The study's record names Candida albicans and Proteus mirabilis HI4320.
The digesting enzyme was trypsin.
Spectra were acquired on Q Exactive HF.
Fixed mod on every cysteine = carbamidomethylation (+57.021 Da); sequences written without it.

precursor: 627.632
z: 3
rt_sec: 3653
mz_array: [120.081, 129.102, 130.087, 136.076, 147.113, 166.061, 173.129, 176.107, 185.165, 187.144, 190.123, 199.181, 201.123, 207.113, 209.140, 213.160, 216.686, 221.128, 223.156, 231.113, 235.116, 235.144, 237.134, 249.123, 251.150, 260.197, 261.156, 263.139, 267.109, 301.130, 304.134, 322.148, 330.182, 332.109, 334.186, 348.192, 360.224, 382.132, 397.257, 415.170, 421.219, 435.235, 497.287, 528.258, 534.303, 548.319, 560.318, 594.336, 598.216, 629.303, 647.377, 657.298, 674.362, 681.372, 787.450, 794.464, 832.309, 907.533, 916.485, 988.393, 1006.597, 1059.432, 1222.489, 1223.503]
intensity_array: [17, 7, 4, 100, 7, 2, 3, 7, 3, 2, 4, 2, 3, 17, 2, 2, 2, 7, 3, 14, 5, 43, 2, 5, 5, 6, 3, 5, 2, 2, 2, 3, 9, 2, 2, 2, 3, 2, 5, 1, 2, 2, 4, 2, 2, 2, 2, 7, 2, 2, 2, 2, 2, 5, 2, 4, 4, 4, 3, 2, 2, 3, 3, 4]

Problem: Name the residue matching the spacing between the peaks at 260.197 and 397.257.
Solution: Gap: 137.060 | Match: histidine (H) | Residue mass: 137.059

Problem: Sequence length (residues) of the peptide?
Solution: Residues: 15.

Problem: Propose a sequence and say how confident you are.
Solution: YVSFSEDHELNYHLK
Assignment confidence: 99%

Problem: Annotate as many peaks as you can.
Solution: 120.08 -> immonium F, 129.10 -> y1-H2O, 130.09 -> y1-NH3, 136.08 -> immonium Y, 147.11 -> y1, 223.16 -> internal HL-CO, 235.14 -> a2, 251.15 -> internal HL, 260.20 -> y2, 263.14 -> b2, 267.11 -> internal HE, 301.13 -> internal YH, 332.11 -> internal SED, 382.13 -> internal EDH, 397.26 -> y3, 415.17 -> internal NYH, 528.26 -> internal LNYH, 560.32 -> y4, 674.36 -> y5, 787.45 -> y6, 916.49 -> y7
Likely interfering peptide: FTVLISPHVNK, charge 2, m/z 627.86; its peaks: 249.12 -> b2, 261.16 -> y2, 348.19 -> b3, 360.22 -> y3, 594.34 -> y5, 681.37 -> y6, 907.53 -> y8, 1006.60 -> y9